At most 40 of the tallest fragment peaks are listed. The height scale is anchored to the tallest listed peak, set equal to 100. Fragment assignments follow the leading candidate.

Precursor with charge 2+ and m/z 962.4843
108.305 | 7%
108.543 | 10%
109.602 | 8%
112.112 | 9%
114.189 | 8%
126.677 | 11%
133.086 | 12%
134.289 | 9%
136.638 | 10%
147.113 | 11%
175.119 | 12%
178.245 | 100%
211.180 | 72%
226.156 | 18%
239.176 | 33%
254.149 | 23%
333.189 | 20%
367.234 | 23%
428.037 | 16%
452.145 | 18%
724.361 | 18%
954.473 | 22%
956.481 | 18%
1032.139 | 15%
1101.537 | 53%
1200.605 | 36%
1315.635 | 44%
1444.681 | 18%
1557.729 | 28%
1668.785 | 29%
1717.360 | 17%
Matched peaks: 112.112 a1; 175.119 y1; 211.180 a2; 239.176 b2; 333.189 y3; 367.234 b3; 724.361 b6; 954.473 y8; 1101.537 y9; 1315.635 y11; 1557.729 y13; 1668.785 y14-NH3
Call: [+26.0157]-IVQNQDVFTEFMIASR
Chance of being right: 0.80
Other possibilities: n/a
Measured neutral mass: 1922.954 Da

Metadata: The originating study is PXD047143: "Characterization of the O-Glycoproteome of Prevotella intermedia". Taxon: Prevotella intermedia ATCC 25611 = DSM 20706. The sample: strain: ATCC 25611. Protease: trypsin. Instrument = Orbitrap Fusion Lumos.